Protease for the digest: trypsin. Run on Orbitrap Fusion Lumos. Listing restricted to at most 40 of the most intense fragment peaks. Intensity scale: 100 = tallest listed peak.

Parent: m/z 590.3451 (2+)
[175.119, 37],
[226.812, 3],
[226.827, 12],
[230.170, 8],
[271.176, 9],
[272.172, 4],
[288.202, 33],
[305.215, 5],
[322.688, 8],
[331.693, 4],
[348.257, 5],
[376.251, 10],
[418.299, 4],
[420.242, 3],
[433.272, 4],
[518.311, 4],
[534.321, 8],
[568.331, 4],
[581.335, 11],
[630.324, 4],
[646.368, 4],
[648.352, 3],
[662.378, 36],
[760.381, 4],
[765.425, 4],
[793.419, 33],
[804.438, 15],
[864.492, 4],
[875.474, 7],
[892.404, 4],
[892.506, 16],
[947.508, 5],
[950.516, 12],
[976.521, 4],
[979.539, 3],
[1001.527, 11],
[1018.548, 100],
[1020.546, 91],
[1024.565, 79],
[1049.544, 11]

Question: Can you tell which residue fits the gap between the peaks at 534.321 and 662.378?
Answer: The gap amounts to 128.057; the matching residue is glutamine (Q) at residue mass 128.059.

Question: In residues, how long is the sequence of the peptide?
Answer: Residue count: 8.

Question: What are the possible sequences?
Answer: (tmtpro)-AGTQMVIR, high

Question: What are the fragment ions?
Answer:
175.119  y1+
662.378  b4+
793.419  b5+
288.202  y2+
804.438  y7+
581.335  p-H2O++
376.251  b1+
271.176  y2-NH3+
534.321  b3+
305.215  whole tag
348.257  a1+
646.368  y5+
433.272  b2+
518.311  y4+
765.425  a5+

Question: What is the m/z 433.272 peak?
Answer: The m/z 433.272 peak is b2+, meaning the first 2 residues (AG), charge 1+.

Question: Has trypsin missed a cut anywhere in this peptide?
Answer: Zero missed sites.

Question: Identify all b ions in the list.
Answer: b1, b2, b3, b4 and b5.